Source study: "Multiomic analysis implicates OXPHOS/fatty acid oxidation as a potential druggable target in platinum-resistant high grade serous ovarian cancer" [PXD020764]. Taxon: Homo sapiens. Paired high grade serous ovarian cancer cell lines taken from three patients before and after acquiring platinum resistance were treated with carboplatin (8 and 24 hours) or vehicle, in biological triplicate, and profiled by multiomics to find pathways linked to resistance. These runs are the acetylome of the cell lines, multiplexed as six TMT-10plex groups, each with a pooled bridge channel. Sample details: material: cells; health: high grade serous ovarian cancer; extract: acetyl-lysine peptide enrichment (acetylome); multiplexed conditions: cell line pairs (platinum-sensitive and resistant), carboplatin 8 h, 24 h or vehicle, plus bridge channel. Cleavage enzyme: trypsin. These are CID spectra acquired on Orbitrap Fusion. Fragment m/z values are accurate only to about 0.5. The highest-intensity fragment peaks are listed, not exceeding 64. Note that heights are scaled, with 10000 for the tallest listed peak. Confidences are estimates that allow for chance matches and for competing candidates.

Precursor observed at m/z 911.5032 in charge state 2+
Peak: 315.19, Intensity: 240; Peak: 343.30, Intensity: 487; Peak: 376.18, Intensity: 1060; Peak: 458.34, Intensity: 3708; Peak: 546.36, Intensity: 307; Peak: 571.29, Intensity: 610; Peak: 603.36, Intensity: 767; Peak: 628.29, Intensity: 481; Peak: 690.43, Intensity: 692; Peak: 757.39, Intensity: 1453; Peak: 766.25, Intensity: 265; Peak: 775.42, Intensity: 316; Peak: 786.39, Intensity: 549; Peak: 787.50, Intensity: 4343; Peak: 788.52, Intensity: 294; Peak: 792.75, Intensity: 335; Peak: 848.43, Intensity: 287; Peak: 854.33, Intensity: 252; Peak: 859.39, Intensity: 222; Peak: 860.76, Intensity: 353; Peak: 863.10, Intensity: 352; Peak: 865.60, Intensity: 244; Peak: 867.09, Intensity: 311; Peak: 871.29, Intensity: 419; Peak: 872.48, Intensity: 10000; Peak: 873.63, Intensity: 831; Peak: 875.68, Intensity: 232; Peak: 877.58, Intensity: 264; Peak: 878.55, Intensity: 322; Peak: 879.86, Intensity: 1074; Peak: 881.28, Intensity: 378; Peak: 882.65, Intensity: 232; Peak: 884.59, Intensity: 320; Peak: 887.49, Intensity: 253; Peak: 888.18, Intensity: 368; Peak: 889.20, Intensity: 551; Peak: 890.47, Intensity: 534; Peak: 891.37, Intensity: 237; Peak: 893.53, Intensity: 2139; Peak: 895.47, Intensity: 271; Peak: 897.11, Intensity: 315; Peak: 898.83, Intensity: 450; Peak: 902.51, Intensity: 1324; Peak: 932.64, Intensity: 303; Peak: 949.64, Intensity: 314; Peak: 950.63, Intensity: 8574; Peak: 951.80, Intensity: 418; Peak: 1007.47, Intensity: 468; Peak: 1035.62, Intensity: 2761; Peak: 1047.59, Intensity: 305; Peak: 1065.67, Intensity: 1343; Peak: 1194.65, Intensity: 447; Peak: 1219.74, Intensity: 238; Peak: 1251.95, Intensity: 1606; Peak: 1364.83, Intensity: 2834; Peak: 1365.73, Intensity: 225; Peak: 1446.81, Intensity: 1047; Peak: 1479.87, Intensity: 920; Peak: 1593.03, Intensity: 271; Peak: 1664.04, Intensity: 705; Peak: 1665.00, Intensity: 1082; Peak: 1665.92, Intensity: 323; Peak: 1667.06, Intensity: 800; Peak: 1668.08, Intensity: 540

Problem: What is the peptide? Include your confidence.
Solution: {"[+229.1629]-LDLGEDYPSGK[+42.0106]K[+229.1629]": "near certain"}

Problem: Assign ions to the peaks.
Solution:
- y1, 376.18
- y2, 546.36
- y3, 603.36
- y4, 690.43
- y5, 787.50
- y6, 950.63
- y7, 1065.67
- y8, 1194.65
- y10, 1364.83
- y11, 1479.87
- b1, 343.30
- b2, 458.34
- b3, 571.29
- b5, 757.39
- b6, 872.48
- b7, 1035.62
- b9, 1219.74
- b11, 1446.81
- y6-H2O, 932.64
- y7-H2O, 1047.59
- precursor-H2O²⁺, 902.51
- y5 13C, 788.52
- b6 13C, 873.63
- y6 13C, 951.80
- y10 13C, 1365.73

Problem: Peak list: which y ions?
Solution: y1, y2, y3, y4, y5, y6, y7, y8, y10 and y11.

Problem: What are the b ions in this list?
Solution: b1, b2, b3, b5, b6, b7, b9 and b11.